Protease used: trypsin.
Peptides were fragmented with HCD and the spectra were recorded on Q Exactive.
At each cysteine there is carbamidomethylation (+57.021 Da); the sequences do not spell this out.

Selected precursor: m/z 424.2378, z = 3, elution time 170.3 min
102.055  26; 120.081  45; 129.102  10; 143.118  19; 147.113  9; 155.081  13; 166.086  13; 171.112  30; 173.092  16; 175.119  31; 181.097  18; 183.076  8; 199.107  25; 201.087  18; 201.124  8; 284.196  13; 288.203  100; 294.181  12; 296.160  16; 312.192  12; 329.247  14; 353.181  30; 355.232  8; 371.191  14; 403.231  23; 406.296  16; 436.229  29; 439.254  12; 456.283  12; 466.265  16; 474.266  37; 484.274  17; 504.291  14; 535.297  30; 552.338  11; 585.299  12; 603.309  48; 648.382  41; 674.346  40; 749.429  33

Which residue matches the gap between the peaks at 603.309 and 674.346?
They sit 71.037 apart, and that matches alanine (A) (residue mass 71.037).

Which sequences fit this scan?
#1 EALGLLAEADLR | 0.99

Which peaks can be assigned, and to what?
{"175.119": "y1 +R", "288.203": "y2 +L", "403.231": "y3 +D", "474.266": "y4 +A", "603.309": "y5 +E", "674.346": "y6 +A", "201.087": "b2 +EA", "371.191": "b4 +LG", "484.274": "b5 +L", "585.299": "y5-H2O", "183.076": "b2-H2O", "296.160": "b3-H2O", "353.181": "b4-H2O", "466.265": "b5-H2O", "102.055": "a1", "173.092": "a2", "456.283": "a5", "143.118": "internal-LG-CO", "171.112": "internal-LG", "284.196": "internal-LGL", "355.232": "internal-ALGL"}